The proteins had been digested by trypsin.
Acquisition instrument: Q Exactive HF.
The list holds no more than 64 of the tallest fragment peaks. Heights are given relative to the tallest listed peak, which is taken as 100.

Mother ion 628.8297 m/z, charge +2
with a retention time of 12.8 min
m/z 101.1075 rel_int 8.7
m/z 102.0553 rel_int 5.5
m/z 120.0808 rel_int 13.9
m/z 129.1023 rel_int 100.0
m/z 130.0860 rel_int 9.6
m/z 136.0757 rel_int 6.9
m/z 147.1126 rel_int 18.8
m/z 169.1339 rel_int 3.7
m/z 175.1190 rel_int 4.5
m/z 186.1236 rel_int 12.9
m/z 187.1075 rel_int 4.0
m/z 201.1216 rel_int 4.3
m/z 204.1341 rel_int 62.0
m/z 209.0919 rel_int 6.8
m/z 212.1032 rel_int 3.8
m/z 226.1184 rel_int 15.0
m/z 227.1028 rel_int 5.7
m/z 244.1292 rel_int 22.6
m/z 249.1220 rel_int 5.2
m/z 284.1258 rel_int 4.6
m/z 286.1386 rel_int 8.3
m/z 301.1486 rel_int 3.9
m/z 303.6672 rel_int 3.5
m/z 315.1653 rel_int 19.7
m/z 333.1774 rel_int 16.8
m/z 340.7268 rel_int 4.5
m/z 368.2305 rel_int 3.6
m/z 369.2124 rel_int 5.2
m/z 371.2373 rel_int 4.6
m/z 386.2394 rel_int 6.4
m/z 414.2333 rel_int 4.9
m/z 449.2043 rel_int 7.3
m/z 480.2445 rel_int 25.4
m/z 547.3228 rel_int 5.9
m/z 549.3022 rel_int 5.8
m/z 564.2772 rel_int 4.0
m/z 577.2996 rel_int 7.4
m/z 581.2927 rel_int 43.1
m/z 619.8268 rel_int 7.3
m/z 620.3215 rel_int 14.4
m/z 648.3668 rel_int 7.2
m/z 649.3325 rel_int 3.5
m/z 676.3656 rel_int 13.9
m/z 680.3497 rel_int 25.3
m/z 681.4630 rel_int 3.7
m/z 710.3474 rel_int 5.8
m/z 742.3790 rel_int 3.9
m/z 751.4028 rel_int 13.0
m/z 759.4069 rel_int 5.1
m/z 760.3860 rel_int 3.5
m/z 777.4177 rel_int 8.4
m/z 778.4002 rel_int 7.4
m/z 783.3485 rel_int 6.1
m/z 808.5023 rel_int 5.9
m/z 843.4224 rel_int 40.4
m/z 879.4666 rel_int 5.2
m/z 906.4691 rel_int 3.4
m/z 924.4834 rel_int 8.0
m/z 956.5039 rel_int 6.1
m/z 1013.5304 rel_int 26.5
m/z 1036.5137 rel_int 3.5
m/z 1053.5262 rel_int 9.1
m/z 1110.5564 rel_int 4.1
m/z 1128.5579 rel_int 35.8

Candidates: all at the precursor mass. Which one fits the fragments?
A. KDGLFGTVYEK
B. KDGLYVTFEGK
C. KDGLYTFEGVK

(B)
Matched b and y ion counts: 9 for A, 18 for B and 11 for C.

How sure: 99%
Peak identities: 101.11 [a1]; 102.06 [immonium E]; 120.08 [immonium F]; 129.10 [y1-H2O]; 130.09 [y1-NH3]; 136.08 [immonium Y]; 147.11 [y1]; 186.12 [y2-H2O]; 187.11 [y2-NH3]; 201.12 [internal VT]; 204.13 [y2]; 226.12 [b2-H2O]; 227.10 [b2-NH3]; 244.13 [b2]; 249.12 [internal TF]; 284.13 [b3-NH3]; 286.14 [internal DGL]; 301.15 [b3]; 315.17 [y3-H2O]; 333.18 [y3]; 386.24 [a4]; 414.23 [b4]; 449.20 [internal DGLY]; 480.24 [y4]; 549.30 [a5]; 577.30 [b5]; 581.29 [y5]; 619.83 [precursor-H2O++]; 620.32 [precursor-NH3++]; 648.37 [a6]; 676.37 [b6]; 759.41 [b7-H2O]; 760.39 [b7-NH3]; 777.42 [b7]; 843.42 [y7]; 906.47 [b8-H2O]; 924.48 [b8]; 956.50 [y8]; 1013.53 [y9]; 1053.53 [b9]; 1110.56 [b10]; 1128.56 [y10]